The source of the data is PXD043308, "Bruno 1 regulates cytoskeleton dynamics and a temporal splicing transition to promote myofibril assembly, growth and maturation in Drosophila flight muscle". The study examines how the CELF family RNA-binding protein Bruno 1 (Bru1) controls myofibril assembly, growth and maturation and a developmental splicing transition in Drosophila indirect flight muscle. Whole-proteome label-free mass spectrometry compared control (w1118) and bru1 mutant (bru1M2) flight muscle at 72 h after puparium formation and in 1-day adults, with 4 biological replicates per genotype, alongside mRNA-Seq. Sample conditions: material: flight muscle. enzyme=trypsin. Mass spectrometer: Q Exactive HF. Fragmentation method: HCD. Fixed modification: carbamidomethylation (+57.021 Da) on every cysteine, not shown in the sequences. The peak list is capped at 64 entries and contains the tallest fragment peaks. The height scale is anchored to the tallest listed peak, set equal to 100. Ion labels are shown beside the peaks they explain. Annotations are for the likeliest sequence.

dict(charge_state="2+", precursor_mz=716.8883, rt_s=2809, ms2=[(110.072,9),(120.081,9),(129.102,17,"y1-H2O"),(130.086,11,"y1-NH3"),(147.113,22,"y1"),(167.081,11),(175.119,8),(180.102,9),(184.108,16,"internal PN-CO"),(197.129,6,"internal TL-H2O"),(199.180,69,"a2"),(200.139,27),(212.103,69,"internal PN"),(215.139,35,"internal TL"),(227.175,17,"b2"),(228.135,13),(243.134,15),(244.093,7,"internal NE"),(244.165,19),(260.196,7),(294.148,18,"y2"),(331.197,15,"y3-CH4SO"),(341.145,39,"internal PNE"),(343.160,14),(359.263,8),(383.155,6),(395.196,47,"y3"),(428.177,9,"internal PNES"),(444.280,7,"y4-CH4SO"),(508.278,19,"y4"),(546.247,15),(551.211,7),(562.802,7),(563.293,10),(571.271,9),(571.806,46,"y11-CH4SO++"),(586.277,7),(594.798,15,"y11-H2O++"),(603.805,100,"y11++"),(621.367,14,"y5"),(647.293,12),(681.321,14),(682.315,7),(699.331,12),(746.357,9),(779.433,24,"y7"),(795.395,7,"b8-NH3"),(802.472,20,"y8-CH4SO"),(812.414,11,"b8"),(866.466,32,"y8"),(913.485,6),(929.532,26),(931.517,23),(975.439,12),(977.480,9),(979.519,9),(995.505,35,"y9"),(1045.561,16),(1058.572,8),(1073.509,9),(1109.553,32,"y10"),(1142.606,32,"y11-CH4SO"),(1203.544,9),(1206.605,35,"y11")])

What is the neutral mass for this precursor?
Mass (neutral) 1431.762 Da, computed as (m/z − 1.00728) × 2.

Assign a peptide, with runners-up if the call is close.
IIPNESGTLITM[Oxidation]K
Probability correct: 99%
Runners-up: n/a